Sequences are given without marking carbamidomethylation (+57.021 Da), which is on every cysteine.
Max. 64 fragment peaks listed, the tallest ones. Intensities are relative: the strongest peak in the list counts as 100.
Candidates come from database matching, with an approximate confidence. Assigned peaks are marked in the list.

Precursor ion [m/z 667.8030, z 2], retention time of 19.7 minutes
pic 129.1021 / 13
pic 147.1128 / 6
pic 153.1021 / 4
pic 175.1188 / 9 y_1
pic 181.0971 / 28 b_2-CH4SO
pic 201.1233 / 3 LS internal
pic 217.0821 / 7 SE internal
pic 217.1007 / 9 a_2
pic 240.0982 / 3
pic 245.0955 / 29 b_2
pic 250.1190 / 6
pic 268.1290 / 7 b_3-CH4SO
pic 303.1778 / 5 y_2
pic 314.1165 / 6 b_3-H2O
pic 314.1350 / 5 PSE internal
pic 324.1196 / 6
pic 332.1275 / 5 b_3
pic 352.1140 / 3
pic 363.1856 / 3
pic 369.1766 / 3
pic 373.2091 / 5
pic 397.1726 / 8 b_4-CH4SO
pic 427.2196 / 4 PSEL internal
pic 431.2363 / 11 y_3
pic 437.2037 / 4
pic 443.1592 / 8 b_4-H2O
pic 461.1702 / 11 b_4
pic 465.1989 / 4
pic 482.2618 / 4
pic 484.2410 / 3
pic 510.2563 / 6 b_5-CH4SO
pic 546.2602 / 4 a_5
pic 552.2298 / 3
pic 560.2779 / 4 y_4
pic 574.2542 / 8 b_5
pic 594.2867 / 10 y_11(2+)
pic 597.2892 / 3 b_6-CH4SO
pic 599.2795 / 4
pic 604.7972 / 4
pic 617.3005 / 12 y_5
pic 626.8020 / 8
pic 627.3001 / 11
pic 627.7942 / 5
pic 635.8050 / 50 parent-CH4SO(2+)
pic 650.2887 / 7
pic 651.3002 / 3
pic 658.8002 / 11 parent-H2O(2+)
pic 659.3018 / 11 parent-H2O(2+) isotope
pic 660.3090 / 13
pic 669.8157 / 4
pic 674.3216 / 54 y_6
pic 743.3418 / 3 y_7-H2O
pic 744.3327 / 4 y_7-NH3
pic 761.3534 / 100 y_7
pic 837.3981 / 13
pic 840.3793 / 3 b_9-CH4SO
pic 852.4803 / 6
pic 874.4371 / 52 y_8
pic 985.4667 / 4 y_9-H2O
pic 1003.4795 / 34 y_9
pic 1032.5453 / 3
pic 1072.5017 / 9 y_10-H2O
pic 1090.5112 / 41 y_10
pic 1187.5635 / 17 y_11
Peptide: M(+15.99)PSELSGGEQQR (99%)
Modified residues: oxidation on M1 | Chemical formula: C52H87N17O22S | Precursor mass error: -1.3 ppm | Matched intensity: 80% | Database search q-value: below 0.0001 | Measured neutral mass: 1333.591 Da | Stretches of unproven order: none

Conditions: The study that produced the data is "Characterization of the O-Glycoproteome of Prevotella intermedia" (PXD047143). The biological source of the sample is Prevotella intermedia ATCC 25611 = DSM 20706. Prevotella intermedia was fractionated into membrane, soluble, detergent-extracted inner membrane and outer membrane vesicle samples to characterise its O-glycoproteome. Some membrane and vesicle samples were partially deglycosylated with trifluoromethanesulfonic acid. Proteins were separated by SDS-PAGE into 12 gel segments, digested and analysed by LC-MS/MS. Conditions of this sample: strain: ATCC 25611. Digestion protease: trypsin. Note that the instrument was Orbitrap Fusion Lumos.